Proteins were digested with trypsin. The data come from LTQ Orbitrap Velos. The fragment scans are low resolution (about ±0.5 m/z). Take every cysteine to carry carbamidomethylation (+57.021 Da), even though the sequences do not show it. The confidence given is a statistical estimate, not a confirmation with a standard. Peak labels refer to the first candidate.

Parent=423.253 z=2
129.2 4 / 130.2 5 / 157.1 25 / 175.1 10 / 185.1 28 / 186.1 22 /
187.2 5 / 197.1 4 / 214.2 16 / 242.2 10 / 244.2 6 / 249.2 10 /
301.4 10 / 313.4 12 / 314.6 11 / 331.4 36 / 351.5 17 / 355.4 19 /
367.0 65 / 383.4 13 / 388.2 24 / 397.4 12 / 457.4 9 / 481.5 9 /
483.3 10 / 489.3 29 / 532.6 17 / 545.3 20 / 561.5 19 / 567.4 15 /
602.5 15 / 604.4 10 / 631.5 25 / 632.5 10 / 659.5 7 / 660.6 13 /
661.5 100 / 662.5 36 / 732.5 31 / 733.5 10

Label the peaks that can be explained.
301.4 y3 +PGK, 457.4 y4 +R, 604.4 y5 +F, 661.5 y6 +G, 331.4 y6^2, 732.5 y7 +A, 367.0 y7^2, 185.1 b2 +IA, 242.2 b3 +G, 545.3 b5 +FR, 129.2 y1-18, 130.2 y1-17, 157.1 a2, 214.2 a3, 662.5 y6 13C, 733.5 y7 13C

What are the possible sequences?
IAGFRPGK (98%)